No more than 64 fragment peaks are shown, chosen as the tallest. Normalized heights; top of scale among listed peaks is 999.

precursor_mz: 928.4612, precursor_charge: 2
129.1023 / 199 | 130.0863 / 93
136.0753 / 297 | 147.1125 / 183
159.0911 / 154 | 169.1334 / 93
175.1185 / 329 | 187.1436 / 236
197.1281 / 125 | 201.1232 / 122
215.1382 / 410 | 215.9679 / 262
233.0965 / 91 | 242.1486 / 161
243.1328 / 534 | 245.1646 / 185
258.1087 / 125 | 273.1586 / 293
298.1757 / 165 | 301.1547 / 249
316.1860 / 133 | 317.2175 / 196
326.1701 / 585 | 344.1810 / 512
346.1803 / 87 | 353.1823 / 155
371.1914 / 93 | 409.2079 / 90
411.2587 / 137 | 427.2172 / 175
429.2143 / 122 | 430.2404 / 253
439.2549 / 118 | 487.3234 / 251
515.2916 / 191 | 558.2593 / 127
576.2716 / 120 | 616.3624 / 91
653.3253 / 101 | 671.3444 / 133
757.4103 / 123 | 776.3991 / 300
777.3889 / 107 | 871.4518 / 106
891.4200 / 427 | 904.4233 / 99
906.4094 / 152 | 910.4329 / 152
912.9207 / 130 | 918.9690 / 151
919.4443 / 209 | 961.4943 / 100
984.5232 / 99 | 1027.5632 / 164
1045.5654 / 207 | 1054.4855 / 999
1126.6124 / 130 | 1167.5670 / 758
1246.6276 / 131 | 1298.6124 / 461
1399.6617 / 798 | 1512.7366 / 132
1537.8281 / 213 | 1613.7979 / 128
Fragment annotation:
- y1, 147.1125
- y3, 317.2175
- y5, 487.3234
- y6, 616.3624
- y7, 776.3991
- y8, 891.4200
- y9, 1054.4855
- y10, 1167.5670
- y11, 1298.6124
- y12, 1399.6617
- y13, 1512.7366
- y14, 1613.7979
- b2, 243.1328
- b3, 344.1810
- y1-H2O, 129.1023
- y1-NH3, 130.0863
- b3-H2O, 326.1701
- b4-H2O, 439.2549
- b6-H2O, 671.3444
- a2, 215.1382
- a3, 316.1860
- p-H2O++, 919.4443
- internal TM, 233.0965
- internal ITM, 346.1803
- immonium Y, 136.0753
Top hit: IETITMIYDC[+57.0215]EGLGLK, probability 99%
PTMs: carbamidomethylation on C10; Elemental formula: C81H134N18O27S2; Backbone bonds with an ion: 12 of 15; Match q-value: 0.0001; Protein: SEC14-like protein 2 (Sec14l2, Q99J08); Protein's organism: Mus musculus; Measured neutral mass: 1854.908 Da

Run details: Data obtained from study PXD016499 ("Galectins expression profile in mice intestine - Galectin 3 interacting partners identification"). The material is from Mus musculus. Experimental condition: strain: C57BL/6; material: jejunum enterocytes. The digesting enzyme was trypsin. Fragmentation | HCD.